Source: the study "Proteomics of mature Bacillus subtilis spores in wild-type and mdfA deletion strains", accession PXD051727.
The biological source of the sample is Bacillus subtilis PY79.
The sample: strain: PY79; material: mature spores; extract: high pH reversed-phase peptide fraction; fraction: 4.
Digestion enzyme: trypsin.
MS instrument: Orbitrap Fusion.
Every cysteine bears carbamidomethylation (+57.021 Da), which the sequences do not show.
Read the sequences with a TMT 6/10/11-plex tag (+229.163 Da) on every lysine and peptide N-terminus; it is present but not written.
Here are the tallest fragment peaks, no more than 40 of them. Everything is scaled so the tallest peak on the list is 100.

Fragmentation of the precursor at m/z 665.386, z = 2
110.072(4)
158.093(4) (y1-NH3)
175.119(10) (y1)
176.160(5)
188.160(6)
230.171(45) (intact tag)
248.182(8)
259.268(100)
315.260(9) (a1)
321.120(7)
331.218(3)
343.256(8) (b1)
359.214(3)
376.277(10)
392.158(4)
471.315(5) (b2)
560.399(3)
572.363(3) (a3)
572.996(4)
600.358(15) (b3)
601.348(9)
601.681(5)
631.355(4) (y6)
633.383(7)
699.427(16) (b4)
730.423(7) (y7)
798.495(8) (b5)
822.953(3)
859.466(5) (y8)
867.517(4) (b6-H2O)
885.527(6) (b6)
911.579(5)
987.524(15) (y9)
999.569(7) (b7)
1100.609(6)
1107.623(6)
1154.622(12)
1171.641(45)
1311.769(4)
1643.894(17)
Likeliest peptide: IQEVVSNVGR - high, 99%
Mods: only the fixed ones | Molecular formula: C54[13C]4H101N16[15N]O18 | Calculated monoisotopic mass: 1328.7615 Da | Backbone bonds with an ion: 8 of 9 | Source protein: ATP synthase gamma chain (atpG, P37810) | Residues: 49-58 | Measured neutral mass: 1328.757 Da